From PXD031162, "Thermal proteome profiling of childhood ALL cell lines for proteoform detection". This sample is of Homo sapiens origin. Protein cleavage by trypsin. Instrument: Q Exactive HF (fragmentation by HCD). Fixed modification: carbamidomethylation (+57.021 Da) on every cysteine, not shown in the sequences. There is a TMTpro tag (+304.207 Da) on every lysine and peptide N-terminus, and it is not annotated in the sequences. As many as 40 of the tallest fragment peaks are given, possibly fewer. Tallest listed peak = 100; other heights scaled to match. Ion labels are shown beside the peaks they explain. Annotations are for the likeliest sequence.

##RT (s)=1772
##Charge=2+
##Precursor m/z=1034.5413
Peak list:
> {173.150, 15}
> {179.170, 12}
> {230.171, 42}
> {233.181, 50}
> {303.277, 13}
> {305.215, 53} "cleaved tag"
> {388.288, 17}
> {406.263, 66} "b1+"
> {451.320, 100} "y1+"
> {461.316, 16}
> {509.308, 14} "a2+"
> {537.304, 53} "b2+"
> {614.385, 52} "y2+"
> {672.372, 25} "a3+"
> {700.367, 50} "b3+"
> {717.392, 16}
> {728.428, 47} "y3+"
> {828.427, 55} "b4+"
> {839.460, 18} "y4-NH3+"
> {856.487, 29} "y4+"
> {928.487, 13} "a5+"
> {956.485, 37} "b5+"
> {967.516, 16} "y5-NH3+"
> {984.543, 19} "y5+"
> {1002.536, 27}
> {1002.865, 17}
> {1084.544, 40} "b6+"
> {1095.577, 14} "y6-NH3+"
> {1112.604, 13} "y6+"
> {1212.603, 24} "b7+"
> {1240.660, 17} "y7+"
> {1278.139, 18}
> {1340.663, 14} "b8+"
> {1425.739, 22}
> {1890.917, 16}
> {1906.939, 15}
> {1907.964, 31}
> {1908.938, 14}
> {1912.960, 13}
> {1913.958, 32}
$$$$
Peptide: TMYQQQQQNYK, very strong, 99%
Elemental formula: C78[13C]14H144N20[15N]4O27S; Calculated mass: 2067.0705 Da; Backbone bonds with an ion: 10 of 10; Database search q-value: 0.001; Protein match: AT-rich interactive domain-containing protein 1A (ARID1A, O14497); Position in protein: 1360-1370; Neutral mass: 2067.068 Da; Cleavage: one end was not made by the enzyme